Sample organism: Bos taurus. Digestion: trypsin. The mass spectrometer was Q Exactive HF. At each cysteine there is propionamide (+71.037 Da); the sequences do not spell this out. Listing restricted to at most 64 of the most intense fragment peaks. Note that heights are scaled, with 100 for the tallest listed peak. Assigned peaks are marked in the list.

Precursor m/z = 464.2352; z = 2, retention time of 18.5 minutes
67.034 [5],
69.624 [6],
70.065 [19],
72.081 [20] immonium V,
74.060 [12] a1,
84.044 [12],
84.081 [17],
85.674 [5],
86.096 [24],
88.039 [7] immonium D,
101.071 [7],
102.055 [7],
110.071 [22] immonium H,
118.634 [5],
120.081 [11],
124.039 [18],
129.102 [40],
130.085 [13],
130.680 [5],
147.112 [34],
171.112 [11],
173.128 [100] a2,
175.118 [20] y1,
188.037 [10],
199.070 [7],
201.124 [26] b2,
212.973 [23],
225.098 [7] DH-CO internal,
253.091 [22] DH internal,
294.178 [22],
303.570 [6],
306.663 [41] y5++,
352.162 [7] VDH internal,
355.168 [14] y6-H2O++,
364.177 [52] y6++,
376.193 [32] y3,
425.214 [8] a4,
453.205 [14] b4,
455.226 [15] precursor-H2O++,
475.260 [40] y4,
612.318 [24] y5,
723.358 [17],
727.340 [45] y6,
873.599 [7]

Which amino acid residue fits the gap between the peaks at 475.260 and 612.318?
That is a gap of 137.058, so it matches histidine (H) (residue mass 137.059).

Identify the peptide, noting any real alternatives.
TVDHVSNR [0.99]

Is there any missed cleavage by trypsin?
No missed cleavages.

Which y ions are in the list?
y1, y3, y4, y5 and y6.

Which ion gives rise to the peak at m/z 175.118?
The peak at m/z 175.118 is y1: the last residue (R), charge 1+.